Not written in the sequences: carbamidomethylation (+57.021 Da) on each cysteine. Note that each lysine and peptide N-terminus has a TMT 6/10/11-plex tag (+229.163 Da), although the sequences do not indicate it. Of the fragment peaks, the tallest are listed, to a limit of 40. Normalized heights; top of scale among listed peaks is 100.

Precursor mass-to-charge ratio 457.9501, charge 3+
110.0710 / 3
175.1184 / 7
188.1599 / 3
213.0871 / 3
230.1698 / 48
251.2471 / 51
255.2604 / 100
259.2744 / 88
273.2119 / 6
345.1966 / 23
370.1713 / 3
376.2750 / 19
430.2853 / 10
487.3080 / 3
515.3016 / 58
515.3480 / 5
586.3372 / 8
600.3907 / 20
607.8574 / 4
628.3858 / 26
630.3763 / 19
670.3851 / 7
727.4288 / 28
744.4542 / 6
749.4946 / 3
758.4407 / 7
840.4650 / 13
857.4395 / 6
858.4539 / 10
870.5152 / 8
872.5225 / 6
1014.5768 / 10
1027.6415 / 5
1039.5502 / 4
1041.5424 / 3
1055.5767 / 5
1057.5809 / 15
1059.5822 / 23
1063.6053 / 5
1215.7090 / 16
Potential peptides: {"DLGLPDRK": "98%"}
PTMs: only the fixed ones | Monoisotopic mass: 1370.8287 Da | Matched intensity: 41% | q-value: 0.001 | Protein's organism: Mytilus galloprovincialis
Peaks accounted for: 376.28 (y1); 744.45 (y4); 1027.64 (y7); 345.20 (b1); 515.30 (b3); 628.39 (b4); 840.47 (b6); 515.35 (y2-NH3); 630.38 (y3-NH3); 727.43 (y4-NH3); 430.29 (a2); 487.31 (a3); 600.39 (a4); 230.17 (whole tag)

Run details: Organism: Mytilus galloprovincialis. Recorded for this sample: run type: fraction series; material: gills; mixed conditions: control, solvent control (acetone) and TDCPP 10 µg/L at 7 and 28 days; extract: high pH reversed-phase peptide fraction; fraction: fraction 5. Cleaved with trypsin. Data acquired on LTQ Orbitrap Elite.